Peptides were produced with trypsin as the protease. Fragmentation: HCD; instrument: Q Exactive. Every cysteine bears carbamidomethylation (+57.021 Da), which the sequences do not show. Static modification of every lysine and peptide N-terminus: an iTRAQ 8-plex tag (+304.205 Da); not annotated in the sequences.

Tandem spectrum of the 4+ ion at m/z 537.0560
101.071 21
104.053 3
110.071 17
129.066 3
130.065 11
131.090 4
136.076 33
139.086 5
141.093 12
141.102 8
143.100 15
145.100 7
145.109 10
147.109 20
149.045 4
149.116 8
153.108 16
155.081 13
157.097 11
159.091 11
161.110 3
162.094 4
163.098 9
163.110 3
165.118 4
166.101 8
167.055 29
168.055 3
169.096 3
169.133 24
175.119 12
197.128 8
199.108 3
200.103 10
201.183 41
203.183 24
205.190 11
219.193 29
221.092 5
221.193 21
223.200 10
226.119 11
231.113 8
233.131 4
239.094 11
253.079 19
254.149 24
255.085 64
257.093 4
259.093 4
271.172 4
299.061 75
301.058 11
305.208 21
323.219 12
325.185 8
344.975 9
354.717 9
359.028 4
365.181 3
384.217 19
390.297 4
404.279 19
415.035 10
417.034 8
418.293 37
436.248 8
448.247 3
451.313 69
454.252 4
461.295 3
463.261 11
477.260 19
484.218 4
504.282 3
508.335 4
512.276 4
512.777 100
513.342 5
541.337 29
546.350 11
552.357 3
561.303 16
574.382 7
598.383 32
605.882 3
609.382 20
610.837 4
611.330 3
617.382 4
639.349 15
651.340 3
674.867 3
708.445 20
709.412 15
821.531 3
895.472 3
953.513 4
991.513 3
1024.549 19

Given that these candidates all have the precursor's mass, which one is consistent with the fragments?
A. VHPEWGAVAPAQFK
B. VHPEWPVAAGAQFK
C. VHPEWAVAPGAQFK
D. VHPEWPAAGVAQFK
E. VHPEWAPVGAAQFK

Answer: E

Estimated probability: 99%
Peaks accounted for: 101.071 imm. Q, 110.071 imm. H, 159.091 imm. W, 200.103 int(GAA), 254.149 int(PVG), 271.172 b2^2, 325.185 int(APVG), 384.217 b4^2, 404.279 b1, 451.313 y1, 477.260 b5^2, 484.218 int(PEWA), 512.777 b6^2, 513.342 a2, 541.337 b2, 561.303 b7^2, 598.383 y2, 610.837 b8^2, 639.349 b9^2, 674.867 b10^2, 709.412 y3-17, 953.513 b5, 1024.549 b6